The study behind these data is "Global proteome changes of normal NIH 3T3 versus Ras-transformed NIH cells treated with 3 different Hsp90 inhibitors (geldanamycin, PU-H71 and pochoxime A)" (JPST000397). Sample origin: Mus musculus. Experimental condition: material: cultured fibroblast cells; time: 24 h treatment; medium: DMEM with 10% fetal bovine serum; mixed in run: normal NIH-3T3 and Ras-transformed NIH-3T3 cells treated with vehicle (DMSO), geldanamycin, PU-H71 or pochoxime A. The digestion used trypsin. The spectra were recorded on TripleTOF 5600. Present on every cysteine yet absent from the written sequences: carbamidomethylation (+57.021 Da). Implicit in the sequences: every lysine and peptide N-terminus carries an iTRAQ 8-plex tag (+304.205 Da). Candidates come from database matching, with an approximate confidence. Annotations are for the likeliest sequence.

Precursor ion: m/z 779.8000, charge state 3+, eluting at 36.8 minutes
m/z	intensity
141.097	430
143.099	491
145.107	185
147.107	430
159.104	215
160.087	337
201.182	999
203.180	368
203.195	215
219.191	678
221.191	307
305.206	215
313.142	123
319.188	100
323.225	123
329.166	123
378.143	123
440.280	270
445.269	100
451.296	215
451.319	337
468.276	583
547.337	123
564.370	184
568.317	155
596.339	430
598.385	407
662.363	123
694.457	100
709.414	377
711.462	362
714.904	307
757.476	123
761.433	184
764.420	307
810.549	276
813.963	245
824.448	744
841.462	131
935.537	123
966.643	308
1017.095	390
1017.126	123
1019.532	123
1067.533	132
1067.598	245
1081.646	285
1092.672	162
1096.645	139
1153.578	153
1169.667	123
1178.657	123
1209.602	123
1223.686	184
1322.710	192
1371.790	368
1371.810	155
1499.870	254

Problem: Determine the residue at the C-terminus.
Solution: That is lysine (K).

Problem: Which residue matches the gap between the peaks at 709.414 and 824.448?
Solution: The spacing of 115.034 matches aspartate (D), whose residue mass is 115.027.

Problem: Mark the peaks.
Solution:
y1 +K 451.319
y2 +F 598.385
y3 +L 711.462
y4 +V 810.549
y6 +GV 966.643
y7 +D 1081.646
y8(2+) +K 757.476
b1 +Y 468.276
b2 +Q 596.339
b3 +L 709.414
b4 +D 824.448
b6 +KD 1371.790
b7(2+) +G 714.904
b9(2+) +VV 813.963
y3-NH3 694.457
b11-NH3(2+) 935.537
a1 440.280

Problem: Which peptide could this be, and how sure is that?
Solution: YQLDKDGVVLFK
ID confidence: secure, 99%
Other candidates: none close

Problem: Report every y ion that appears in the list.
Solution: y1, y2, y3, y4, y6, y7 and y8.

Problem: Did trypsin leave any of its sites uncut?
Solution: Uncut after K5; total 1.

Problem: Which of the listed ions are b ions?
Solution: b1, b2, b3, b4, b6, b7 and b9.

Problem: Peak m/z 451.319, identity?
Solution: The annotation at m/z 451.319 is y1, which stands for the last residue (K), charge 1+.